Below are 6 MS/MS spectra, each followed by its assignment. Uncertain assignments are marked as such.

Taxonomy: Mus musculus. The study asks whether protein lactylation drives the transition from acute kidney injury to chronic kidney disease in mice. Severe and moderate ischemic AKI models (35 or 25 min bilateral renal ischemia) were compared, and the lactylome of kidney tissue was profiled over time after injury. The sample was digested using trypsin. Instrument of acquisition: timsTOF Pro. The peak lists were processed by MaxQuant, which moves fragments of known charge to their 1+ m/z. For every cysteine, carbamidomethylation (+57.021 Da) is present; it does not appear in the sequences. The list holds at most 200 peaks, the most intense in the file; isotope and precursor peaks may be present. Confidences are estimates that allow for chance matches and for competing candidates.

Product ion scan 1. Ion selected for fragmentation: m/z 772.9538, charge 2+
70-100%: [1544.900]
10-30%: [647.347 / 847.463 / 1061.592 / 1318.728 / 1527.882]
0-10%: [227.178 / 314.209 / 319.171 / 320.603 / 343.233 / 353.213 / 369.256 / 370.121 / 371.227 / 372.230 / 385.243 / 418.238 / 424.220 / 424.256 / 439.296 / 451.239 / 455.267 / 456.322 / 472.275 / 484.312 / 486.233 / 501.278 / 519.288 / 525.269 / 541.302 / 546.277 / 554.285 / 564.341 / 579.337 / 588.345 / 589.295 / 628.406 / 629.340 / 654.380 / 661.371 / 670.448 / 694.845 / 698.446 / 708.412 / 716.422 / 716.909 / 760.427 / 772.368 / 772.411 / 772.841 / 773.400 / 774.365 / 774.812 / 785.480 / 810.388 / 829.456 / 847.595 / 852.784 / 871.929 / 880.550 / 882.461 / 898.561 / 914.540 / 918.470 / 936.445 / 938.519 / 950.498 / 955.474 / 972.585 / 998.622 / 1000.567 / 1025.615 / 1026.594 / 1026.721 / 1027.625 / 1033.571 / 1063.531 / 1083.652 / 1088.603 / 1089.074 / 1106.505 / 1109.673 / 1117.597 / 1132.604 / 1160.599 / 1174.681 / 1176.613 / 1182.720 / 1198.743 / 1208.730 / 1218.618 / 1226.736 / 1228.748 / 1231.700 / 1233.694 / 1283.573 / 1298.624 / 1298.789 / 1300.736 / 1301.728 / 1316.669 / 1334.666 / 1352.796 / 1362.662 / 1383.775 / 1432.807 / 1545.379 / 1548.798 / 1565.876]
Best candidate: ILSGLK(hib)SLQTVSGR
Confidence: good
Also possible: n/a
What each peak is: 319.171 [y3], 418.238 [y4], 519.288 [y5], 647.347 [y6], 760.427 [y7], 847.463 [y8], 1061.592 [y9], 1174.681 [y10], 1231.700 [y11], 1318.728 [y12], 227.178 [b2], 314.209 [b3], 371.227 [b4], 484.312 [b5], 698.446 [b6], 785.480 [b7], 898.561 [b8], 564.341 [b10++], 1226.736 [b11], 501.278 [y5-H2O], 629.340 [y6-H2O], 829.456 [y8-H2O], 880.550 [b8-H2O], 1208.730 [b11-H2O], 343.233 [a4], 670.448 [a6], 1198.743 [a11], 1544.900 [p], 385.243 [int. GLK(hib)], 472.275 [int. SGLK(hib)]

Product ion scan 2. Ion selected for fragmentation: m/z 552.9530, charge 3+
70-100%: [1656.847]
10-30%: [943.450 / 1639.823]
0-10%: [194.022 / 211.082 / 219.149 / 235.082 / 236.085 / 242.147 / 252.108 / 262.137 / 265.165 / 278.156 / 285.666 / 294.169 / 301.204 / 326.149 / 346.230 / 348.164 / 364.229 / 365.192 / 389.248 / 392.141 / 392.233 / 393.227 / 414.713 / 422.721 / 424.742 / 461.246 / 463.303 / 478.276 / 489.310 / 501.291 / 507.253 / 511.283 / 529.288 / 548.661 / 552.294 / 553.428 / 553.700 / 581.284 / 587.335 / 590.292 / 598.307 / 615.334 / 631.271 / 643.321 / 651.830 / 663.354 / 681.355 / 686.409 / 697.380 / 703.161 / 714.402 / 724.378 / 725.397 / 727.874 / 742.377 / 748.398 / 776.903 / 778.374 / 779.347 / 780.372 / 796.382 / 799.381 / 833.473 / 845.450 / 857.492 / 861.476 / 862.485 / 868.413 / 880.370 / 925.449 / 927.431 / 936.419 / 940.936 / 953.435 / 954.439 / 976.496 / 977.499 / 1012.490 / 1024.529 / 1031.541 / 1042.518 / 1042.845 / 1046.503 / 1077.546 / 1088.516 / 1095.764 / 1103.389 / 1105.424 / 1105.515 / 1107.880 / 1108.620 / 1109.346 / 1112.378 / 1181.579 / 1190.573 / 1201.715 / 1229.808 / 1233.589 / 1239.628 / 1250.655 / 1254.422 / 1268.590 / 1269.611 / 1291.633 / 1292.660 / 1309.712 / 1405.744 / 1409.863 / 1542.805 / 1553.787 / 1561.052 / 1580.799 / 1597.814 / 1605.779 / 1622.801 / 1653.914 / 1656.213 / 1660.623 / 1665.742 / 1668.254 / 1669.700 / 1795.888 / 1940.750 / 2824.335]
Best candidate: NHLLHVFDEYK(hib)R
Confidence: good
Also possible: n/a
What each peak is: 389.248 [y2], 681.355 [y4], 796.382 [y5], 943.450 [y6], 1042.518 [y7], 590.292 [y8++], 1292.660 [y9], 1405.744 [y10], 1542.805 [y11], 252.108 [b2], 365.192 [b3], 478.276 [b4], 615.334 [b5], 714.402 [b6], 861.476 [b7], 976.496 [b8], 778.374 [y5-H2O], 581.284 [y8-H2O++], 235.082 [b2-NH3], 348.164 [b3-NH3], 461.246 [b4-NH3], 598.307 [b5-NH3], 697.380 [b6-NH3], 422.721 [b7-NH3++], 1088.516 [b9-NH3], 686.409 [a6], 833.473 [a7], 1656.847 [p], 463.303 [int. LLHV], 501.291 [int. HLLH], 862.485 [b7 M+1], 977.499 [b8 M+1]

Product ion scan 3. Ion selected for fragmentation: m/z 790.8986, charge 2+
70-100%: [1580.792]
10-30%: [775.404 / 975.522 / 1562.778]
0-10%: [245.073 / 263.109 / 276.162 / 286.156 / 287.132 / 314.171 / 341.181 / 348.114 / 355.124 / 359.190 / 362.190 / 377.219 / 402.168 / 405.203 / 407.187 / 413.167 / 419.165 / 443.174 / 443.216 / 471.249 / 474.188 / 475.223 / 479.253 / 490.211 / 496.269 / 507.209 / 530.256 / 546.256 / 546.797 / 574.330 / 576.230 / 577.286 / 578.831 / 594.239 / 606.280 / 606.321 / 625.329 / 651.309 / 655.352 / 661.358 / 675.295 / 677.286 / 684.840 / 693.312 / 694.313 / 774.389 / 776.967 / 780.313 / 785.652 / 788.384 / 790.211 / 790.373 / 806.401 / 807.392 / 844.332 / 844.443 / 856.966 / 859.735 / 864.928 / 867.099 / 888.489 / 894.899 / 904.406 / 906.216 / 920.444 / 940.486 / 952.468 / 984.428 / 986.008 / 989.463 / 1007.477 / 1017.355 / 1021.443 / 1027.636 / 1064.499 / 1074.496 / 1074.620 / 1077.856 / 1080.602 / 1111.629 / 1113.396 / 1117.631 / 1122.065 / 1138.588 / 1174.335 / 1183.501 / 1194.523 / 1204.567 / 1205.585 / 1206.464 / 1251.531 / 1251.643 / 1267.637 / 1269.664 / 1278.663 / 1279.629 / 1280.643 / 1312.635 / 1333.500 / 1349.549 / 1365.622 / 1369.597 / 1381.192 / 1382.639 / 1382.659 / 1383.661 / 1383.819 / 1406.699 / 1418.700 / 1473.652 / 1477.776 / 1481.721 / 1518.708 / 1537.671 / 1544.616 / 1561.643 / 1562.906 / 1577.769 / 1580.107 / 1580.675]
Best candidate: VVDEYSLNSGK(hib)QR
Confidence: good
Also possible: n/a
What each peak is: 574.330 [y4], 661.358 [y5], 775.404 [y6], 888.489 [y7], 975.522 [y8], 1138.588 [y9], 1267.637 [y10], 1382.659 [y11], 1481.721 [y12], 314.171 [b3], 443.216 [b4], 606.280 [b5], 693.312 [b6], 806.401 [b7], 920.444 [b8], 1007.477 [b9], 1064.499 [b10], 1406.699 [b12], 286.156 [y2-NH3], 479.253 [y8-H2O++], 1365.622 [y11-NH3], 675.295 [b6-H2O], 788.384 [b7-H2O], 989.463 [b9-H2O], 1580.792 [p], 507.209 [int. VDEY], 1383.661 [y11 M+1]

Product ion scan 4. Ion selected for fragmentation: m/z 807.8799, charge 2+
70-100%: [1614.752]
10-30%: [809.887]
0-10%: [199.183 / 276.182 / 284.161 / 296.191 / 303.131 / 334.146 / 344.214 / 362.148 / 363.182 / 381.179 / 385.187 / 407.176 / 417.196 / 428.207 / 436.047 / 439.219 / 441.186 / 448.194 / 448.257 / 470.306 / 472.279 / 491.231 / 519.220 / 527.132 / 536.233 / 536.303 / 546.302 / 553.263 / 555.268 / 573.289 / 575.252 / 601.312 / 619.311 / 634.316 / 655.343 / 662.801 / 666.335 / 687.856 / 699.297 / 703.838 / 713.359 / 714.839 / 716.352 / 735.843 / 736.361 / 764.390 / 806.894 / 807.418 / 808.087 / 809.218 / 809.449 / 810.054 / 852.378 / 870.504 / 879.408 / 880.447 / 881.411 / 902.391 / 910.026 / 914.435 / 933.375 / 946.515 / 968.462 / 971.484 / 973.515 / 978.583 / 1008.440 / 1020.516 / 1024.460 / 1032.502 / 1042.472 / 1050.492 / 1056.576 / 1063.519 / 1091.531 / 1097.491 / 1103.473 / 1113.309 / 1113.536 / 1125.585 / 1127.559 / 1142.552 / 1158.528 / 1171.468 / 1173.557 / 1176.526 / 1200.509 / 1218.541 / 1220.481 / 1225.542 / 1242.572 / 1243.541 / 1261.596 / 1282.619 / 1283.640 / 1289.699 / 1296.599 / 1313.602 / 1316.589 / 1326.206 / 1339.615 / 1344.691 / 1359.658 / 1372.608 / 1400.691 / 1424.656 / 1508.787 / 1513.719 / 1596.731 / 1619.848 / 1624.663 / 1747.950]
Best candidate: K(lac)TDGVYDPVEYEK
Confidence: tentative
Also possible: n/a
What each peak is: 439.219 [y3], 764.390 [y6], 879.408 [y7], 1042.472 [y8], 1313.602 [y11], 417.196 [b3], 573.289 [b5], 736.361 [b6], 1176.526 [b10], 1339.615 [b11], 1024.460 [y8-H2O], 699.297 [y12-NH3++], 284.161 [b2-H2O], 555.268 [b5-H2O], 1158.528 [b10-H2O], 1614.752 [p]

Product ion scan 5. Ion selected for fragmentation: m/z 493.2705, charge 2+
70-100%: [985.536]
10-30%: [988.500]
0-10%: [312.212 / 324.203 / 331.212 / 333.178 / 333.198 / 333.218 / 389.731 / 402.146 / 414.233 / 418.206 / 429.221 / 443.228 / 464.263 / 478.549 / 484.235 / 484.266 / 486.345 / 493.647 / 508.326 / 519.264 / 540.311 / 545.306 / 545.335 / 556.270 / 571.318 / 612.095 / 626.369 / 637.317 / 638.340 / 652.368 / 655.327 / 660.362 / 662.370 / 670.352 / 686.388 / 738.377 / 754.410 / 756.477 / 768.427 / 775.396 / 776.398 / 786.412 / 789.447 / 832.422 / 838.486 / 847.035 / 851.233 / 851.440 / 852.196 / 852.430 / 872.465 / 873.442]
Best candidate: unidentified

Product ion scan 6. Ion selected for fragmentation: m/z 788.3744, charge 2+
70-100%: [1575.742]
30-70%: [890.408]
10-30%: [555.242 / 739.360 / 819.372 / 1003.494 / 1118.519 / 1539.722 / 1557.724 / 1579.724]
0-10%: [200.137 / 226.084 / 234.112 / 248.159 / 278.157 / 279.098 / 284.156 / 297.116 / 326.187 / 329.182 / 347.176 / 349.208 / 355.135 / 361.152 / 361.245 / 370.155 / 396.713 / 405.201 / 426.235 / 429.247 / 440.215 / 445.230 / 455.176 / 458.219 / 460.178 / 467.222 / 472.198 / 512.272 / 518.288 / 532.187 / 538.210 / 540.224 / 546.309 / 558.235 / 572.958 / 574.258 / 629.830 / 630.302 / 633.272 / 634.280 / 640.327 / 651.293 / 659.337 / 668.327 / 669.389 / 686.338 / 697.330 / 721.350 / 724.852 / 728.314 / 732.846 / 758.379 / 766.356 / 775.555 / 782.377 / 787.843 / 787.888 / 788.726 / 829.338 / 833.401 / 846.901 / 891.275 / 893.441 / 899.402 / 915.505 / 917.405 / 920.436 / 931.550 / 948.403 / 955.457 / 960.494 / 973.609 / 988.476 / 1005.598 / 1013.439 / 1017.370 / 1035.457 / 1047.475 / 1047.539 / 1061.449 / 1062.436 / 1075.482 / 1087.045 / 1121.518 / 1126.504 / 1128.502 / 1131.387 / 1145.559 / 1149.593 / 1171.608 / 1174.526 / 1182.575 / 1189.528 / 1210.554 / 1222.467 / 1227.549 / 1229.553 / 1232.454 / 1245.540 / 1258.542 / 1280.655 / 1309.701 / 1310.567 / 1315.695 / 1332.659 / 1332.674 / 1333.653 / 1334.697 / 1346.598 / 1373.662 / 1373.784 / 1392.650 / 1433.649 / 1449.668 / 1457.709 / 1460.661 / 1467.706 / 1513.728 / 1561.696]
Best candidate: ENK(hib)DLACFYTTK
Confidence: good
Also possible: n/a
What each peak is: 248.159 [y2], 349.208 [y3], 512.272 [y4], 659.337 [y5], 819.372 [y6], 890.408 [y7], 1003.494 [y8], 1118.519 [y9], 1332.659 [y10], 686.338 [b5], 917.405 [b7], 226.084 [b2-H2O], 440.215 [b3-H2O], 555.242 [b4-H2O], 668.327 [b5-H2O], 739.360 [b6-H2O], 899.402 [b7-H2O], 1310.567 [b10-H2O], 1575.742 [p], 329.182 [int. NK(hib)], 1333.653 [y10 M+1]